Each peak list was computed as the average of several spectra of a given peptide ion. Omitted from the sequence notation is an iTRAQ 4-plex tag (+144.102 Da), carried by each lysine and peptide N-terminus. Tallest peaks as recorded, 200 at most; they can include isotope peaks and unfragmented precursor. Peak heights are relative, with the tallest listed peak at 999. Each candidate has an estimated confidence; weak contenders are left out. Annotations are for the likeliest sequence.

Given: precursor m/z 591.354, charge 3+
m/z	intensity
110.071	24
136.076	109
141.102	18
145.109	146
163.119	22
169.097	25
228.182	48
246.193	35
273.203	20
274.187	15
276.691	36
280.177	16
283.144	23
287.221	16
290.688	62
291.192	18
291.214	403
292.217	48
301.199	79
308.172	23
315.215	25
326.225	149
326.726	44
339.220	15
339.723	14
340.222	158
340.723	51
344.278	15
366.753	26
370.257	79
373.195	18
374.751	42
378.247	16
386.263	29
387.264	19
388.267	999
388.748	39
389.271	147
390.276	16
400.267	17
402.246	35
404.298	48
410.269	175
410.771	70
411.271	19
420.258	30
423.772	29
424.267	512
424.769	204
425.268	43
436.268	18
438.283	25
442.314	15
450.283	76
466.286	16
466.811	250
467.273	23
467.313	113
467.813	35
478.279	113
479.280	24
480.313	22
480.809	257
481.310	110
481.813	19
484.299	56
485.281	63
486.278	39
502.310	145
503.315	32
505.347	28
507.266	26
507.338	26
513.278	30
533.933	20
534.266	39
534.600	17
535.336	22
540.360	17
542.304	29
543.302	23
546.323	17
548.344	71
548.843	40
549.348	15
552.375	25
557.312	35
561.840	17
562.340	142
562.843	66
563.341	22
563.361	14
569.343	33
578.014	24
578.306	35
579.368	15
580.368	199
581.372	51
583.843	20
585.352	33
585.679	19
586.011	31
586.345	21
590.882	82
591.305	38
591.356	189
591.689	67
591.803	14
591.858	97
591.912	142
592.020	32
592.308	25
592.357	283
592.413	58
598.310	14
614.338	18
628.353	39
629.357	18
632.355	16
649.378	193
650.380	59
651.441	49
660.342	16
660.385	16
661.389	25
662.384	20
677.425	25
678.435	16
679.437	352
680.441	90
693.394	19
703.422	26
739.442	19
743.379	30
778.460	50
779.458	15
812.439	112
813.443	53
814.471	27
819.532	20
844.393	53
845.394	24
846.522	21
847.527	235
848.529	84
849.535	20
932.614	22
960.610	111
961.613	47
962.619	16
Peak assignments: y2 (388.267) | b5(2+) (424.267) | y1 (291.214) | b3 (679.437) | b6(2+) (480.809) | b5 (847.527) | b5(2+)+i (424.769) | b2 (580.368) | y4 (649.378) | precursor(3+) (591.356) | b3(2+) (340.222) | y2+i (389.271) | intact tag (145.109) | y3 (502.310) | b7(2+) (562.340) | y5 (812.439) | b6 (960.610) | b6(2+)+i (481.310) | imm(Y) (136.076) | b3+i (680.441) | b5+i (848.529) | y2-H2O (370.257) | precursor(3+)+i (591.689) | b7(2+)+i (562.843) | y3-NH3 (485.281) | b2(2+) (290.688) | y4+i (650.380) | y3-H2O (484.299) | y5+i (813.443) | b3(2+)+i (340.723) | b2+i (581.372) | a3 (651.441) | y1+i (292.217) | b6+i (961.613) | b5(2+)+2i (425.268) | y3-NH3+i (486.278) | b4(2+) (388.748) | precursor-H2O(3+) (585.352) | y3+i (503.315) | precursor-NH3(3+)+i (586.011) | PA internal (169.097) | PAIYF internal (592.308) | a2 (552.375) | b1 (308.172) | b7(2+)+2i (563.341) | a6 (932.614) | precursor-NH3(3+)+2i (586.345) | b5+2i (849.535) | y1-H2O (273.203) | a5 (819.532) | b6(2+)+2i (481.813) | precursor-NH3(3+) (585.679) | PA-CO internal (141.102) | b2(2+)+i (291.192) | KVPA internal (540.360) | y4-NH3 (632.355) | y2+2i (390.276) | b6+2i (962.619) | a1 (280.177) | y1-NH3 (274.187)
Best hit: YKVPAIYFNPK, near certain, 99%
Theoretical neutral mass: 1771.0398 Da
Intensity explained: 63%

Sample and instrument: The analysed material came from Plasmodium falciparum. Tandem mass spectra were obtained by HCD.